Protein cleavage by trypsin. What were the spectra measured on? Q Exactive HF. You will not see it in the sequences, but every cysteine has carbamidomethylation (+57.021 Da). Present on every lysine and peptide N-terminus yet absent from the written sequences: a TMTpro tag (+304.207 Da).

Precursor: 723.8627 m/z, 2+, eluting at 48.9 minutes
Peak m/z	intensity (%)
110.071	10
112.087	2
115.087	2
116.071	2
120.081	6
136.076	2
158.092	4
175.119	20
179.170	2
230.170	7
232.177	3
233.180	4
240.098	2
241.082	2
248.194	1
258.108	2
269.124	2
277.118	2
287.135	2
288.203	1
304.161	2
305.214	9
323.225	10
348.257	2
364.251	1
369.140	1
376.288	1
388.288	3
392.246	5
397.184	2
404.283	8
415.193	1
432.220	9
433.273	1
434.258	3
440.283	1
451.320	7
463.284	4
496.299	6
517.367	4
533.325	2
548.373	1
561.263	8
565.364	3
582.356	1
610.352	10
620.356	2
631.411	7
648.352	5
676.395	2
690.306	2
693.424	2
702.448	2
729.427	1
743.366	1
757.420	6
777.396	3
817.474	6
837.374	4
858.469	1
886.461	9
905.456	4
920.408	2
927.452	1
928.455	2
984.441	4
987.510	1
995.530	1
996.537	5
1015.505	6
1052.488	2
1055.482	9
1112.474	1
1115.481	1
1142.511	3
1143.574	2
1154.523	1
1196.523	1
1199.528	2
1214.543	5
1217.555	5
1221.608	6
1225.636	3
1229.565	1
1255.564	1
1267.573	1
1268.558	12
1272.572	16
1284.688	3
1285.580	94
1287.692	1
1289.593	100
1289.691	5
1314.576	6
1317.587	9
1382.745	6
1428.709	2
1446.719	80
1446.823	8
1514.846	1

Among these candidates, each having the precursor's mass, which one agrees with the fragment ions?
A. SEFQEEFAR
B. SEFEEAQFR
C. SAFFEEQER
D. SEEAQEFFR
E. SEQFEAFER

C.

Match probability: 99%
Fragment assignments: 1446.719 is precursor, 175.119 is y1, 610.352 is b3, 305.214 is tag ion, 886.461 is b5, 1055.482 is y8, 432.220 is y3, 561.263 is y4, 757.420 is b4, 1015.505 is b6, 120.081 is immonium F, 392.246 is b1, 984.441 is y7, 158.092 is y1-17, 837.374 is y6, 463.284 is b2, 690.306 is y5, 287.135 is y2-17, 112.087 is immonium R-17, 304.161 is y2, 1143.574 is b7, 415.193 is y3-17, 582.356 is a3, 364.251 is a1, 729.427 is a4, 858.469 is a5, 987.510 is a6